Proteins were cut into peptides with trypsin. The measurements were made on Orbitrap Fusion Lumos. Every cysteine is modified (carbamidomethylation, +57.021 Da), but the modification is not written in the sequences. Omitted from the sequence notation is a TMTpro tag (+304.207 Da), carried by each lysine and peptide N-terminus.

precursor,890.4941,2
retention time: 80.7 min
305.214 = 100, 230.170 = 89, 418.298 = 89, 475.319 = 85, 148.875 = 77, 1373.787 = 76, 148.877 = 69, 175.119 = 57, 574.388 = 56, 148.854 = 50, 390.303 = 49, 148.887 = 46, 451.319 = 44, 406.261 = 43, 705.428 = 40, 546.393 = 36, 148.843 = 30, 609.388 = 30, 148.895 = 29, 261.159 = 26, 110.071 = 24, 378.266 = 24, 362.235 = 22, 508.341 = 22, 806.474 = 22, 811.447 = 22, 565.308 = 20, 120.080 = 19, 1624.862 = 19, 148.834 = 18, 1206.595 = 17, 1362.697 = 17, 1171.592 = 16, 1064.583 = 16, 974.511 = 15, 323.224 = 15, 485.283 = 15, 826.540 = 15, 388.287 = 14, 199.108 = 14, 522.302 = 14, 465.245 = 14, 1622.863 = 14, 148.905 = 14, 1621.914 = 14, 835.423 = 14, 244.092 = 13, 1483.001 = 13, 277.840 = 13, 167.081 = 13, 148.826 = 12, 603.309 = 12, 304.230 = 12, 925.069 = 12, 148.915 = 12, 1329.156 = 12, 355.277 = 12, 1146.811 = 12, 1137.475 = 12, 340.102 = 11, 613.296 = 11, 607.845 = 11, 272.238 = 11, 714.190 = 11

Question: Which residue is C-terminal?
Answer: K, that is, lysine.

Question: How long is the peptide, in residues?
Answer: 11 amino acid residues.

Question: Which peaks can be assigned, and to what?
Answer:
y1 +K 451.319
y2 +G 508.341
y3 +T 609.388
y5 +SD 811.447
y6 +Y 974.511
y8 +MT 1206.595
y10 +GV 1362.697
b1 +L 418.298
b2 +G 475.319
b3 +V 574.388
b4 +M 705.428
b5 +T 806.474
b8 +YSD 1171.592
a1 390.303
a3 546.393
tag ion 305.214

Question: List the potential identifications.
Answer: LGVMTYSDTGK [0.99]

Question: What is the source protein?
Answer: ATP-dependent zinc metalloprotease YME1L1 (Yme1l1, O88967), residues 640 to 650.